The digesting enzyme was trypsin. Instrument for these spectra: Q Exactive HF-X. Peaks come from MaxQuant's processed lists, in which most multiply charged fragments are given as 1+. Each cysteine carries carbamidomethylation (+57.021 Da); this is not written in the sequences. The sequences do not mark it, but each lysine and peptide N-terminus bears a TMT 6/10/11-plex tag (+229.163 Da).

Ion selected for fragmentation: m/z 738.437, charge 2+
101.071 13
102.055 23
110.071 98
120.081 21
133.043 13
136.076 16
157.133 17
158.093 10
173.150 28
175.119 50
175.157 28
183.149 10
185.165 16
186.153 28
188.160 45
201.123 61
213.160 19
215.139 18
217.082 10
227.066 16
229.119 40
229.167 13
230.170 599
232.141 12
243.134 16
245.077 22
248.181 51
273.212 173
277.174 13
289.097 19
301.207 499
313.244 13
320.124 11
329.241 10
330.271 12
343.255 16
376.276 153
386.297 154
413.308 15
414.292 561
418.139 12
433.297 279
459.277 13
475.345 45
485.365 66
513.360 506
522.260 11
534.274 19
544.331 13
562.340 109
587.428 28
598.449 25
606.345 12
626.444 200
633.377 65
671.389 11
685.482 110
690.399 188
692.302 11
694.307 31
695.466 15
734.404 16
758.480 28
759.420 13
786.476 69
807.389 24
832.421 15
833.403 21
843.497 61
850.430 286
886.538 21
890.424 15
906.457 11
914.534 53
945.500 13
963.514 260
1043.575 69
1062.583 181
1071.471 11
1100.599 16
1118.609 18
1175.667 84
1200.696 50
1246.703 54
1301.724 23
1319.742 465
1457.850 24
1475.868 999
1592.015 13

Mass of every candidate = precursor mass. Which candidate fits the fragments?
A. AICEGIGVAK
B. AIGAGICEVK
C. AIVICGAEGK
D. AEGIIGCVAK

C, which is AIVICGAEGK. Matches (b and y ions) = 6 for A, 7 for B, 18 for C and 4 for D.

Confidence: secure, 99%
Fragment matches:
| m/z | ion |
|---|---|
| 102.055 | imm. E |
| 133.043 | imm. C(cam) |
| 185.165 | IV-CO internal |
| 213.160 | IV internal |
| 230.170 | intact tag |
| 273.212 | a1 |
| 289.097 | CGA internal |
| 301.207 | b1 |
| 376.276 | y1 |
| 386.297 | a2 |
| 414.292 | b2 |
| 418.139 | CGAE internal |
| 433.297 | y2 |
| 485.365 | a3 |
| 513.360 | b3 |
| 544.331 | y3-H2O |
| 562.340 | y3 |
| 598.449 | a4 |
| 626.444 | b4 |
| 633.377 | y4 |
| 690.399 | y5 |
| 758.480 | a5 |
| 786.476 | b5 |
| 832.421 | y6-H2O |
| 833.403 | y6-NH3 |
| 843.497 | b6 |
| 850.430 | y6 |
| 886.538 | a7 |
| 914.534 | b7 |
| 945.500 | y7-H2O |
| 963.514 | y7 |
| 1043.575 | b8 |
| 1062.583 | y8 |
| 1100.599 | b9 |
| 1175.667 | y9 |
| 1475.868 | precursor |